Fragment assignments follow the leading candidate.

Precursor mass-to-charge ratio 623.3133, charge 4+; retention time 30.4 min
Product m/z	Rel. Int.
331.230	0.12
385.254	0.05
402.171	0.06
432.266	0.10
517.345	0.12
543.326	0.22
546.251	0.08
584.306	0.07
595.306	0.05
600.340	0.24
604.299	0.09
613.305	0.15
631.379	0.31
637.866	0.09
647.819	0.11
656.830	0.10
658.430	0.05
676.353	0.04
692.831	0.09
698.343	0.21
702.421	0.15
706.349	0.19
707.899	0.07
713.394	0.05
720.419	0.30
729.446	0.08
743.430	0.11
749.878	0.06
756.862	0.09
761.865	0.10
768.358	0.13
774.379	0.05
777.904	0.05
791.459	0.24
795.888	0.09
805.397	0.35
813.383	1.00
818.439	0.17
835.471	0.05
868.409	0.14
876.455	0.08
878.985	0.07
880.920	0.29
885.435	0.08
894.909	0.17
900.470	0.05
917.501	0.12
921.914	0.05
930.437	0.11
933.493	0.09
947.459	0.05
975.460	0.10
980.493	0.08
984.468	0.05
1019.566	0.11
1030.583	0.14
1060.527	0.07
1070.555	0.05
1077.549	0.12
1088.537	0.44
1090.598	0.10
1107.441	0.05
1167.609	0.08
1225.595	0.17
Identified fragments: 331.230 y3+ +IAK, 517.345 y5+ +SV, 631.379 y6+ +N, 702.421 y7+ +A, 980.493 y9+ +DY, 1077.549 y10+ +P, 975.460 b8+, 1088.537 b9+ +L, 1225.595 b10+ +H, 613.305 b10++, 656.830 b11++ +S, 813.383 b14++ +TPD, 894.909 b15++ +Y, 930.437 b16++ +A, 1060.527 y10-NH3+, 749.878 y14-NH3++, 604.299 b10-H2O++, 647.819 b11-H2O++, 698.343 b12-H2O++, 921.914 b16-NH3++, 947.459 a8+
Suggested sequence: STDSERWILHSTPDYANSVIAK [99%]
Modifications: none
Elemental formula: C109H168N30O37
Error: +2.2 ppm
Matched intensity: 44%
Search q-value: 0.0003

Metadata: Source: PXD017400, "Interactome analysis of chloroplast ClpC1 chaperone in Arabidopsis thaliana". The sample derives from Arabidopsis thaliana. Conditions of this sample: material: rosette leaf, StrepTactin affinity eluate. The sample was digested using trypsin. Recorded on Q Exactive.